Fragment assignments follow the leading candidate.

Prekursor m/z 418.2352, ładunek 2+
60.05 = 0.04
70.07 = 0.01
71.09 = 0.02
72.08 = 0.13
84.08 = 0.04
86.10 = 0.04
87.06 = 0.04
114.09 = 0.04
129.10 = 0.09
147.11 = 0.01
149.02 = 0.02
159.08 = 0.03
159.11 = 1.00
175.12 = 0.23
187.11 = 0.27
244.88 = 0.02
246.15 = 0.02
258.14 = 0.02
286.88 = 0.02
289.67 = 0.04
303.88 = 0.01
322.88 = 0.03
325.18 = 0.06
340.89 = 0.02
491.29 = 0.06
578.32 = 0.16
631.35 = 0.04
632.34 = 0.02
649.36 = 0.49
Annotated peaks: 60.05 [a(1)]; 72.08 [V immonium]; 84.08 [K-NH3 immonium]; 159.08 [internal-AS]; 159.11 [a(2)]; 175.12 [y(1)]; 187.11 [b(2)]; 246.15 [y(4)++]; 258.14 [b(3)]; 289.67 [y(5)++]; 325.18 [y(6)++]; 491.29 [y(4)]; 578.32 [y(5)]; 631.35 [y(6)-H2O]; 632.34 [y(6)-NH3]; 649.36 [y(6)]
Candidate: SVASSTKR (99%)
PTMs: none
Bonds covered: 4 of 7
Neutral mass: 834.456 Da

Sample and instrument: The sample was obtained from Arabidopsis thaliana. The sample: strain: Col-0; material: roots; treatment: naphthyl acetic acid; dose: 5 µM; time: 3 days after treatment (17 days growth); medium: 0.3x Murashige and Skoog, 1% sucrose, liquid; extract: anti-GFP co-immunoprecipitation of crosslinked microsomes. The proteins were cleaved with trypsin. Which instrument? Q Exactive.